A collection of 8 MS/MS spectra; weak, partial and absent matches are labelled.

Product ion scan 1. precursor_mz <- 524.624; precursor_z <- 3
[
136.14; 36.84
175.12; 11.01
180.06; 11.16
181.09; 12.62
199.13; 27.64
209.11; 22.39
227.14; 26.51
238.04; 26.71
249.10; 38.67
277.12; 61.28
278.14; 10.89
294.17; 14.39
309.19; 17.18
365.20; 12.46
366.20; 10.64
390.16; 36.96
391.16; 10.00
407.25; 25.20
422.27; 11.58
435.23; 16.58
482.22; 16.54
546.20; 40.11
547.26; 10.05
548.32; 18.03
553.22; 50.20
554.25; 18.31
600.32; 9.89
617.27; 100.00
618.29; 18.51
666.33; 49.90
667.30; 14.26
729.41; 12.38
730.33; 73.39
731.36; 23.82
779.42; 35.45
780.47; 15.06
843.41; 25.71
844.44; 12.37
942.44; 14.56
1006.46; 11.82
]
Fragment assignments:
* 175.12 = y1
* 546.20 = y4
* 617.27 = y5
* 309.19 = y5 2+
* 730.33 = y6
* 843.41 = y7
* 1006.46 = y8
* 227.14 = b2
* 729.41 = b6
* 365.20 = b6 2+
* 294.17 = y2-H2O
* 600.32 = y5-NH3
* 209.11 = b2-H2O
* 435.23 = b4-H2O
* 199.13 = a2
* 548.32 = b5-H2O or b10-H2O 2+
* 136.14 = Y immonium
* 547.26 = y4 iso1
* 618.29 = y5 iso1
* 731.36 = y6 iso1
* 844.44 = y7 iso1
Best hit: EPLLLYLLASM(ox)HR
Confidence in the match: 0.99
Elemental formula: C72H118N18O19S; Bond coverage: 7 of 12

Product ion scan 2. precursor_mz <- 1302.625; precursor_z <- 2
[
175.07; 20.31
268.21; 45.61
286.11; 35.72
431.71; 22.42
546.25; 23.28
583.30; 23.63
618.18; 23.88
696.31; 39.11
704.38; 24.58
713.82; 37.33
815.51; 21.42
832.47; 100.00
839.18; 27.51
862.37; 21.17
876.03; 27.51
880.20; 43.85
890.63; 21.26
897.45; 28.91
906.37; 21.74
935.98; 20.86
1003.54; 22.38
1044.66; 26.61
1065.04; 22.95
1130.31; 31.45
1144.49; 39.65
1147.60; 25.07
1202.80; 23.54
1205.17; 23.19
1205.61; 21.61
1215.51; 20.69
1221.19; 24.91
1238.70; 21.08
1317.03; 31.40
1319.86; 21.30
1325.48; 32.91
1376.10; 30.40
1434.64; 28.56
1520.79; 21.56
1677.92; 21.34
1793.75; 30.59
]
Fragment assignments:
* 175.07 = y1
* 546.25 = y5
* 704.38 = y7
* 832.47 = y8
* 1147.60 = y11
* 1677.92 = y16
* 286.11 = b3
* 815.51 = y8-NH3
* 268.21 = b3-H2O
Best hit: ATIVVNTLDDENDGSLDQGTGNSLR
Confidence in the match: 0.90
Elemental formula: C105H174N32O45; Bond coverage: 7 of 24

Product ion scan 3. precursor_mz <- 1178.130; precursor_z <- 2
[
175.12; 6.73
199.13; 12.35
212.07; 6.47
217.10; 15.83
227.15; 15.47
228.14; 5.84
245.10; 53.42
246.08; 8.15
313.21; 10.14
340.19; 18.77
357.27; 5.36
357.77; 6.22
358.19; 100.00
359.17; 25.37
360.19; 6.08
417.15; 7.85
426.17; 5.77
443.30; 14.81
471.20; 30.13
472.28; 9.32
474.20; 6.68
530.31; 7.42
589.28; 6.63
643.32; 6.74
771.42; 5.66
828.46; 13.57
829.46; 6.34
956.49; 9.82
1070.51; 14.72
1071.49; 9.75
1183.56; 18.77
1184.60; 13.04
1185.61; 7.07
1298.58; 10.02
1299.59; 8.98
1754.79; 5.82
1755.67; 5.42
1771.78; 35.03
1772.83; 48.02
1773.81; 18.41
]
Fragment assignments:
* 175.12 = y1
* 417.15 = y3
* 530.31 = y4
* 643.32 = y5
* 771.42 = y6
* 828.46 = y7
* 956.49 = y8
* 1070.51 = y9
* 1183.56 = y10
* 1298.58 = y11
* 1771.78 = y15
* 245.10 = b2
* 358.19 = b3
* 471.20 = b4
* 1754.79 = y15-NH3
* 227.15 = b2-H2O
* 340.19 = b3-H2O
* 217.10 = a2
* 443.30 = a4
* 359.17 = b3 iso1
* 472.28 = b4 iso1
* 829.46 = y7 iso1
* 1071.49 = y9 iso1
* 1184.60 = y10 iso1
* 1299.59 = y11 iso1
* 1755.67 = y15-NH3 iso1
Best hit: MLIIIPNFDDLNQGQLLQNR
Confidence in the match: 0.99
Elemental formula: C104H171N29O31S; Bond coverage: 14 of 19

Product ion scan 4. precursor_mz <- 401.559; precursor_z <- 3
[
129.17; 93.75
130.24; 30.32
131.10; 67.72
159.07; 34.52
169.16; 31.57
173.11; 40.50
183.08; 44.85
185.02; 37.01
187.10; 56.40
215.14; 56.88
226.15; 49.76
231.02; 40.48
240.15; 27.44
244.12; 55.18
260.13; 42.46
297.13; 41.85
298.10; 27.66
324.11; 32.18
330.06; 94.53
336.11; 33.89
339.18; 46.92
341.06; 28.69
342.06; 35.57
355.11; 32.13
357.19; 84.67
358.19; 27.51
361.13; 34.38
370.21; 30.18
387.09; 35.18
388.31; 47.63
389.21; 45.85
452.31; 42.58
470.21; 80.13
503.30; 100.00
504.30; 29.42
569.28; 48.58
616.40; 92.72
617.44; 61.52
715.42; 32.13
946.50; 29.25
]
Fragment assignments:
* 260.13 = y2
* 388.31 = y3
* 503.30 = y4
* 616.40 = y5
* 715.42 = y6
* 159.07 = b2
* 129.17 = y1-H2O
* 370.21 = y3-H2O
* 240.15 = b3-H2O
* 131.10 = a2
* 504.30 = y4 iso1
Best hit: GTVDDVLDKLK
Confidence in the match: 0.99
Elemental formula: C52H91N13O19; Bond coverage: 6 of 10

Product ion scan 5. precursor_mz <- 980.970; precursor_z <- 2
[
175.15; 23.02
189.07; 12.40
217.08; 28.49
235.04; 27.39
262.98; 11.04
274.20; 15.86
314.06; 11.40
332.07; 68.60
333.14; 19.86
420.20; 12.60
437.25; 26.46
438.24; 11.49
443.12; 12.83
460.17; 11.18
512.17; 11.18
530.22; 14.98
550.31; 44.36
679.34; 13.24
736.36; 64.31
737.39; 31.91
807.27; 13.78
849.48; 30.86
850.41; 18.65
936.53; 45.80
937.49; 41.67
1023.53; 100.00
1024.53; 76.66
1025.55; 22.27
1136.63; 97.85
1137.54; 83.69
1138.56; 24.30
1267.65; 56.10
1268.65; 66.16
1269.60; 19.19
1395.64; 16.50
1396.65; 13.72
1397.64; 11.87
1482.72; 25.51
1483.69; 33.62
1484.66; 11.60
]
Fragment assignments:
* 175.15 = y1
* 274.20 = y2
* 437.25 = y3
* 550.31 = y4
* 679.34 = y5
* 736.36 = y6
* 849.48 = y7
* 936.53 = y8
* 1023.53 = y9
* 512.17 = y9 2+
* 1136.63 = y10
* 1267.65 = y11
* 1395.64 = y12
* 1482.72 = y13
* 217.08 = b2
* 332.07 = b3
* 420.20 = y3-NH3
* 314.06 = b3-H2O
* 807.27 = b7-H2O
* 189.07 = a2
* 737.39 = y6 iso1
* 850.41 = y7 iso1
* 1024.53 = y9 iso1
* 1137.54 = y10 iso1
* 1396.65 = y12 iso1
Best hit: SEDFSQMLSSLGELYVR
Confidence in the match: 0.99
Elemental formula: C85H133N21O30S; Bond coverage: 15 of 16

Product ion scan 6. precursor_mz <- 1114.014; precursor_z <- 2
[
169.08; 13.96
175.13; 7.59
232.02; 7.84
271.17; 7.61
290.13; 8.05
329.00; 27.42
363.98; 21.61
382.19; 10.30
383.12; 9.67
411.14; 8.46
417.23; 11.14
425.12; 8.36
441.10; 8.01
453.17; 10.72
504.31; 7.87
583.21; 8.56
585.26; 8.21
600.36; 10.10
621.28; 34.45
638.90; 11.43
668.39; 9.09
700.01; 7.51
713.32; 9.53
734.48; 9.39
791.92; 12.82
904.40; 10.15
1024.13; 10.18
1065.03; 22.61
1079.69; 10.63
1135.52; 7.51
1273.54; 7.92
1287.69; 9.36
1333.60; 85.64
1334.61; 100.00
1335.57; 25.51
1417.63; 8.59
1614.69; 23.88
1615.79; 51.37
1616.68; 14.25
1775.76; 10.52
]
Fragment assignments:
* 175.13 = y1
* 621.28 = y5
* 734.48 = y6
* 1135.52 = y10
* 1333.60 = y12
* 1614.69 = y15
* 382.19 = b3
* 453.17 = b4
* 363.98 = b3-H2O
* 425.12 = a4
* 585.26 = a5
Best hit: YSMAC(cam)PALPTC(cam)GLAITESER
Confidence in the match: 0.90
Elemental formula: C93H151N25O32S3; Bond coverage: 8 of 19

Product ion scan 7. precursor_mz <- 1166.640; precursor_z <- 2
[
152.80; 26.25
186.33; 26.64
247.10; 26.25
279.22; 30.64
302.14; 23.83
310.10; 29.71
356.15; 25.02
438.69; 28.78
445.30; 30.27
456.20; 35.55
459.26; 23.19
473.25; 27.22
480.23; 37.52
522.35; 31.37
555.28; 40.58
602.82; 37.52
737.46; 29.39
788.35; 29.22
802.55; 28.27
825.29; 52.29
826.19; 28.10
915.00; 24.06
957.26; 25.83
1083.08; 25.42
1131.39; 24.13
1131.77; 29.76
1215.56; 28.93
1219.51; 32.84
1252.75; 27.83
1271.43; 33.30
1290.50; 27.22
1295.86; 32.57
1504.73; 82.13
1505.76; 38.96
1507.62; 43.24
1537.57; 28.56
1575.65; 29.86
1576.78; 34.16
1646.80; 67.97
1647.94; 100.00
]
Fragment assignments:
* 825.29 = y6
* 1504.73 = y12
* 1575.65 = y13
* 788.35 = y13 2+
* 1646.80 = y14
* 1507.62 = b14
* 456.20 = b4-H2O
* 826.19 = y6 iso1
* 1505.76 = y12 iso1
* 1576.78 = y13 iso1
Best hit: NVPYLVAAPLLIQDIYSWTR
Confidence in the match: 0.60

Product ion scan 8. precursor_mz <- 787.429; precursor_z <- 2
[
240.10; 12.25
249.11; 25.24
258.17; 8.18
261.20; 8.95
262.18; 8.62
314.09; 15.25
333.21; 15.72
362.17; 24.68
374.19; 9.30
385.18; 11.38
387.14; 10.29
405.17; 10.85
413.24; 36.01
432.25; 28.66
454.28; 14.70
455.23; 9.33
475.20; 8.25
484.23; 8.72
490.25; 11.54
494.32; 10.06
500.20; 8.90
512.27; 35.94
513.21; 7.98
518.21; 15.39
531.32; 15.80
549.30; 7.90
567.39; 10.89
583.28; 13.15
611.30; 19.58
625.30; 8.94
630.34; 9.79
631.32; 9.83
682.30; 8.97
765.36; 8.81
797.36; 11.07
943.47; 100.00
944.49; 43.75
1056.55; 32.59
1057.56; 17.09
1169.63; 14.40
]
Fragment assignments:
* 262.18 = y2
* 333.21 = y3
* 432.25 = y4
* 531.32 = y5
* 630.34 = y6
* 943.47 = y9
* 1056.55 = y10
* 1169.63 = y11
* 258.17 = b3
* 405.17 = b4
* 518.21 = b5
* 631.32 = b6
* 240.10 = b3-H2O
* 387.14 = b4-H2O
* 500.20 = b5-H2O
* 490.25 = a5
* 1057.56 = y10 iso1
Best hit: GVTM(ox)LLPTDVVVADK
Confidence in the match: 0.99
Elemental formula: C69H120N16O23S; Bond coverage: 9 of 14

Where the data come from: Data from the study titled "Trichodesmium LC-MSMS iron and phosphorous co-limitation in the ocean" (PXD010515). Organism(s): Trichodesmium erythraeum IMS101. Trichodesmium erythraeum IMS101 was grown under replete, iron-limited, phosphorus-limited and Fe/P co-limited conditions. Cell lines had been selected under 380 or 750 ppm CO2 for about 7 years. The study compares label-free proteomes across nutrient and CO2 treatments with three biological replicates each. The sample: strain: IMS101. Digestion was done with trypsin. What were the spectra measured on? Orbitrap Fusion. MS2 resolution: low (0.5 m/z tolerance).